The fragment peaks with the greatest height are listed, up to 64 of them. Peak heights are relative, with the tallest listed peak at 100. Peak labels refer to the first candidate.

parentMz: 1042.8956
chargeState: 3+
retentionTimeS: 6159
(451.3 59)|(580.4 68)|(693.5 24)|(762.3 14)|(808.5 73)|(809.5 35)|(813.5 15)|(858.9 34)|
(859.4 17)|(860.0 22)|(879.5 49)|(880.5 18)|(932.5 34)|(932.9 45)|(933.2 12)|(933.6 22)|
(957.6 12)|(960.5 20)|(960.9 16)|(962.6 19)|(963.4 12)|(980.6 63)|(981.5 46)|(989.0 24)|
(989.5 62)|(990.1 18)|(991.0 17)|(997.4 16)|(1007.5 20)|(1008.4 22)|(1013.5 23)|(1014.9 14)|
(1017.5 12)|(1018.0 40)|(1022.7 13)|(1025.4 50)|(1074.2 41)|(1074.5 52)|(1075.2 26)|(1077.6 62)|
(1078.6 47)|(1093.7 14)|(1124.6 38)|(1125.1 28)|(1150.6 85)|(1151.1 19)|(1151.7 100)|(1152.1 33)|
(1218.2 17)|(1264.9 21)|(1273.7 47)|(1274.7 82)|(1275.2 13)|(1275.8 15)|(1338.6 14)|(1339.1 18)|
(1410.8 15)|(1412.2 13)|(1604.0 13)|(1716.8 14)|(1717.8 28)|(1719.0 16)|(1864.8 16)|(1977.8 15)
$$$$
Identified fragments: 451.3 [y1 +K(+304.21)], 580.4 [y2 +E], 693.5 [y3 +L], 808.5 [y4 +D], 879.5 [y5 +A], 980.6 [y6 +T], 1093.7 [y7 +I], 1150.6 [y8 +G], 1410.8 [y10 +FI], 1025.4 [y16^2], 762.3 [b5], 1077.6 [b8 +EAD], 1273.7 [b10 +PV], 1716.8 [b14], 858.9 [b14^2], 932.9 [b15^2 +F], 989.0 [b16^2 +I], 1017.5 [b17^2 +G], 1074.5 [b18^2 +I], 1124.6 [b19^2 +T], 1339.1 [b23^2], 1151.1 [b20-H2O^2], 962.6 [b7 or y6-H2O], 809.5 [y4 iso1], 880.5 [y5 iso1], 981.5 [y6 iso1], 1078.6 [b8 iso1]
Interpretation: (+304.21)-VEATGEADPVSQDIFIGITADLEK(+304.21)
Conf.: 0.99
Next best: none
Modified residues: a TMTpro tag on the N-terminus and a TMTpro tag on K24
Chemical formula: C126[13C]14H226N28[15N]4O47
Precursor error: +0.7 ppm
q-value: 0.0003
Measured neutral mass: 3125.665 Da
Order not fixed by the main ion series: V1-G5, E6-D8, P9-V10, S11-I14

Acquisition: The sample was taken from Streptomyces formicae. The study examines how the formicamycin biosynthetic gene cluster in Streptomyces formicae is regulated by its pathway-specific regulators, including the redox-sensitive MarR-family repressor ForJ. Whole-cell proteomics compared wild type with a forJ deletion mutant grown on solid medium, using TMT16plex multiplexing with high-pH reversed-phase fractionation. Conditions of this sample: material: whole-cell biomass; medium: SFM agar; time: 5 days growth. The sample was digested using trypsin. These are CID spectra acquired on Orbitrap Eclipse. The fragment scans are low resolution (about ±0.5 m/z).